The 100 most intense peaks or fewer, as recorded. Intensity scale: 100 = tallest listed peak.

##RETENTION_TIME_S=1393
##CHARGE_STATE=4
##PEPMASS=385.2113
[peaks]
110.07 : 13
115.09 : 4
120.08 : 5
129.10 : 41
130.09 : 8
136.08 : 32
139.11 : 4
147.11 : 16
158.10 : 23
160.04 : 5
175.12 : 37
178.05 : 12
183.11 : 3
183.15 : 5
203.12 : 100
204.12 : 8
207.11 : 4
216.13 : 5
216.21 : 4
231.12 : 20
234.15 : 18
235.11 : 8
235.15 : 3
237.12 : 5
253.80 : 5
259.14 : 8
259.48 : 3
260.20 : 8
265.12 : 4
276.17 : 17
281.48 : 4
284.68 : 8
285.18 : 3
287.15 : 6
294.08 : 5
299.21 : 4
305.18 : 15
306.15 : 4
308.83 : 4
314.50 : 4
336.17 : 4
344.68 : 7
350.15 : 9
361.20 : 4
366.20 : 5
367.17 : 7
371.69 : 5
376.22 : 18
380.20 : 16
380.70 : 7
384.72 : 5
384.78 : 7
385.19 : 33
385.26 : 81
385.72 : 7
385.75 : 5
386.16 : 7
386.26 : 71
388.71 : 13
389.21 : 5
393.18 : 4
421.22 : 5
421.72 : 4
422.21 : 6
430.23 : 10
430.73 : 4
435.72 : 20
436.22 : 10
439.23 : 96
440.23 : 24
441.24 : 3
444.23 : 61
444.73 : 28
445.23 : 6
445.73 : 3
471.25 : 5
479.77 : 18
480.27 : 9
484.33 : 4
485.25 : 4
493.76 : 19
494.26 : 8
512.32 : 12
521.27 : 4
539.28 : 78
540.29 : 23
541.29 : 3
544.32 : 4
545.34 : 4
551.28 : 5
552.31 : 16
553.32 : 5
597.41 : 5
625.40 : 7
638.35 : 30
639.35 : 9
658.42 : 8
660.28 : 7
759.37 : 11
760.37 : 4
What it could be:
#1 KVDAHHAQVIYTR: 99%
Chemical formula: C68H108N22O19; Precursor mass error: -0.0 ppm; Measured neutral mass: 1536.816 Da; Residues whose order the peaks leave open: K1-H6
Assigned peaks:
175.12 y1 +R
276.17 y2 +T
439.23 y3 +Y
552.31 y4 +I
344.68 b6^2
380.20 b7^2 +A
253.80 b7^3
444.23 b8^2 +Q
493.76 b9^2 +V
259.14 y2-NH3
421.22 y3-H2O
422.21 y3-NH3
336.17 b6-NH3^2
371.69 b7-NH3^2
435.72 b8-NH3^2
485.25 b9-NH3^2
376.22 internal-VIY
110.07 imm(H)
136.08 imm(Y)
380.70 b7^2 M+1
436.22 b8-NH3^2 M+1
440.23 y3 M+1
441.24 y3 M+2
444.73 b8^2 M+1
445.23 b8^2 M+2
494.26 b9^2 M+1
553.32 y4 M+1

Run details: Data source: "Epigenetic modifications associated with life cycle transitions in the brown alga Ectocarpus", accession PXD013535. Biological source: Ectocarpus siliculosus. Sample details: strain: Ec32; material: histones from isolated nuclei; extract: acid-extracted histones, SDS-PAGE gel band, protease digest. Digestion protease: trypsin. MS2 spectra: HCD, acquired on Q Exactive HF-X.